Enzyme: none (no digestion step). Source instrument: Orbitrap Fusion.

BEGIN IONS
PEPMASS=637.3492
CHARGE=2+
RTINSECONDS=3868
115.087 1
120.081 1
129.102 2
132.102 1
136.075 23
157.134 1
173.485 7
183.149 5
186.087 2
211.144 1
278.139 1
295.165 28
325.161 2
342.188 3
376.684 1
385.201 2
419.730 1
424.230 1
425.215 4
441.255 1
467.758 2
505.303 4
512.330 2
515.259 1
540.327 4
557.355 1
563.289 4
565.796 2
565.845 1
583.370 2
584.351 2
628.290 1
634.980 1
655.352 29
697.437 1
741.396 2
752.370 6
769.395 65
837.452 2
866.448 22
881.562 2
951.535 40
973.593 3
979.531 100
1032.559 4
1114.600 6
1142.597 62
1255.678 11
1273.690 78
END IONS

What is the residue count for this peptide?
11 residues in total.

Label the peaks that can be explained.
y1 = 132.102, y2 = 295.165, y4 = 505.303, b2 = 186.087, b3 = 342.188, b4 = 441.255, b5 = 540.327, b6 = 655.352, b7 = 769.395, b7^2 = 385.201, b8 = 866.448, b9 = 979.531, b10 = 1142.597, b3-NH3 = 325.161, b4-NH3 = 424.230, b7-NH3 = 752.370, b7-NH3^2 = 376.684, b8-NH3^2 = 425.215, b10-NH3^2 = 563.289, a5 = 512.330, a7 = 741.396, a9 = 951.535, a10 = 1114.600, precursor = 1273.690, PI-CO internal = 183.149, PI internal = 211.144, imm Y = 136.075

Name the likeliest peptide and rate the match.
GQRVVDNPIYL
Estimated probability: 99%